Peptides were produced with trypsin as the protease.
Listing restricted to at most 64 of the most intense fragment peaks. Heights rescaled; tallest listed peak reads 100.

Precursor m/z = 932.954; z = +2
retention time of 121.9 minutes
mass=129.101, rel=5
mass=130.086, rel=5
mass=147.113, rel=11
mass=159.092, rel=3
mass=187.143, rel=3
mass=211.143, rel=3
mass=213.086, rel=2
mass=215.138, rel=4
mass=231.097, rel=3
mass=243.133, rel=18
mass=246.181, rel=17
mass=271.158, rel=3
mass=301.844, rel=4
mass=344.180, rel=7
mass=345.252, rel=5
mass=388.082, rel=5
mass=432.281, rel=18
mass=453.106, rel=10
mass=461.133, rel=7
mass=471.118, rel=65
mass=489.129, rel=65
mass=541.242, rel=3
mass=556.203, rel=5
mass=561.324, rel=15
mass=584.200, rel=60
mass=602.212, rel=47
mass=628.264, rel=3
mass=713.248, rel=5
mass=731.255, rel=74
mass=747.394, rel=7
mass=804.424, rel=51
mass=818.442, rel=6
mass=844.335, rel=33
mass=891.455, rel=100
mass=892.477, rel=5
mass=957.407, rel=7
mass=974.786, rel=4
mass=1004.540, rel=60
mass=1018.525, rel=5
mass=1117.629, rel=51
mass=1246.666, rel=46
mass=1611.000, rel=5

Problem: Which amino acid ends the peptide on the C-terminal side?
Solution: The residue is lysine (K).

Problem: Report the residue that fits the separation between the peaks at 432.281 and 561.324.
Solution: A difference of 129.043 is observed; it matches glutamate (E), residue mass 129.043.

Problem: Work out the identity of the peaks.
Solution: 147.113 y1 | 246.181 y2 | 345.252 y3 | 432.281 y4 | 561.324 y5 | 804.424 y7 | 891.455 y8 | 1004.540 y9 | 1117.629 y10 | 1246.666 y11 | 129.101 y1-H2O | 130.086 y1-NH3 | 187.143 int(TL-CO) | 213.086 int(ET-H2O) | 215.138 int(TL) | 231.097 int(ET) | 243.133 int(LE) | 344.180 int(ETL) | 159.092 Imm-W

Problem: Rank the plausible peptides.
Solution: C[+57.0215]DETLELLSGWESVVK
Probability correct: 99%

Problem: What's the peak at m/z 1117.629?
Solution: The ion y10 gives the peak at m/z 1117.629; it corresponds to the last 10 residues (LLSGWESVVK), charge 1+.

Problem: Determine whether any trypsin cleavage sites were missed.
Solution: None.